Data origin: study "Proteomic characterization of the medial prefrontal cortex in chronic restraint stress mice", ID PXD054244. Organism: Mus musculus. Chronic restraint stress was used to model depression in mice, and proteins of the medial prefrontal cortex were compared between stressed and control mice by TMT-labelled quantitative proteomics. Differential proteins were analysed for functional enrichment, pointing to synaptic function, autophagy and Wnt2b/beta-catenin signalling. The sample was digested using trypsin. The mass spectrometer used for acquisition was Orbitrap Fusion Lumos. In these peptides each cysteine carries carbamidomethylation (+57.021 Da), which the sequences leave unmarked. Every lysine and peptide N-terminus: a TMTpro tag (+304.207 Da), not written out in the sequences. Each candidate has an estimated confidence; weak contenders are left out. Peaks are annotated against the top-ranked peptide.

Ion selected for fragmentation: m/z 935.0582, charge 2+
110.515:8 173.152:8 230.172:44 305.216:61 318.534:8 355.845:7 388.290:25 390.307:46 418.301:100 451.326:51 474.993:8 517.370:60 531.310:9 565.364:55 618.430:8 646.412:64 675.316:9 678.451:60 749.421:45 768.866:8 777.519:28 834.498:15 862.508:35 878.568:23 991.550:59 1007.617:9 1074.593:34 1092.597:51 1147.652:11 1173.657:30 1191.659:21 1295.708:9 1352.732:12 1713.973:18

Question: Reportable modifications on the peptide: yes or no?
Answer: The answer is no.

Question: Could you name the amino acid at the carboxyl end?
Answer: Lysine, written K.

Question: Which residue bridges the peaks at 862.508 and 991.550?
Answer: The observed gap, 129.042, agrees with the residue mass of glutamate (E), 129.043.

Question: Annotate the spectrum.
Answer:
y1 +K	451.326
y3 +NL	678.451
y5 +IS	878.568
y6 +E	1007.617
b1 +L	418.301
b5	862.508
b6 +E	991.550
b8 +IS	1191.659
y7-NH3++	531.310
b8-H2O	1173.657
a1	390.307
intact tag	305.216

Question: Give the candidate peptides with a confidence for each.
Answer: LELMAEISNLK [95%]

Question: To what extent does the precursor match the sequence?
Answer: The error is +4.3 ppm, given a calculated m/z of 935.0542.

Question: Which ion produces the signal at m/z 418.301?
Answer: m/z 418.301 corresponds to b1, i.e. the first residue (L), charge 1+.